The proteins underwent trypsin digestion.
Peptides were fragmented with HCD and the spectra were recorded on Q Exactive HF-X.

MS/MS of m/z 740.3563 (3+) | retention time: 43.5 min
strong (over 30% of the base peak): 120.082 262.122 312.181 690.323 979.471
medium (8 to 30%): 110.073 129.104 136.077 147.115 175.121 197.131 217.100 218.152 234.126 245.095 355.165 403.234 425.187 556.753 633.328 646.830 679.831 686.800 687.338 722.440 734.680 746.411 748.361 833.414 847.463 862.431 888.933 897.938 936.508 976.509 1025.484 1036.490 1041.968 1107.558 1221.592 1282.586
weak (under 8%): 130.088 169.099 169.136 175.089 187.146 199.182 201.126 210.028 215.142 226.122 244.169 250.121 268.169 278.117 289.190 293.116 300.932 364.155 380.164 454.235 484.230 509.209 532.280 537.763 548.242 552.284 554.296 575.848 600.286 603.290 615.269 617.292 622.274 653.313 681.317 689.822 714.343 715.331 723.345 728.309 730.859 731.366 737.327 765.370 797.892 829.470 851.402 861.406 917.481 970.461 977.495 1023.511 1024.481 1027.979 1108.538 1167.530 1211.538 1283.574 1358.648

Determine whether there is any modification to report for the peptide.
No, nothing to report.

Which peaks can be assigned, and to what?
y1 +K	147.12
y2 +A	218.15
y3 +A	289.19
y4 +N	403.23
y5 +E	532.28
y6 +T	633.33
y7 +I	746.41
y8 +T	847.46
y9 +E	976.51
y10 +M	1107.56
y11 +N	1221.59
y12 +H	1358.65
y12++	679.83
y13++ +H	748.36
y14++ +V	797.89
y15++ +A	833.41
y16++ +E	897.94
y17++ +Y	979.47
y17+++	653.31
y18++ +N	1036.49
b2 +FN	262.12
b3 +Y	425.19
b7	861.41
b9++ +HN	556.75
b10++ +M	622.27
b11++ +E	686.80
b12++ +T	737.33
y1-H2O	129.10
y1-NH3	130.09
y2-NH3	201.13
y16-H2O++	888.93
y17-H2O++	970.46
y18-NH3++	1027.98
b2-NH3	245.10
b9-NH3++	548.24
a2	234.13
precursor-NH3+++	734.68
internal TI-CO	187.15
internal TI-H2O	197.13
internal TI	215.14
internal NY-CO	250.12
internal NY	278.12
internal YE	293.12
internal YEA	364.16
Imm-H	110.07
Imm-F	120.08
Imm-Y	136.08

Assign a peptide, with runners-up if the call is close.
FNYEAVHHNMETITENAAK, 99%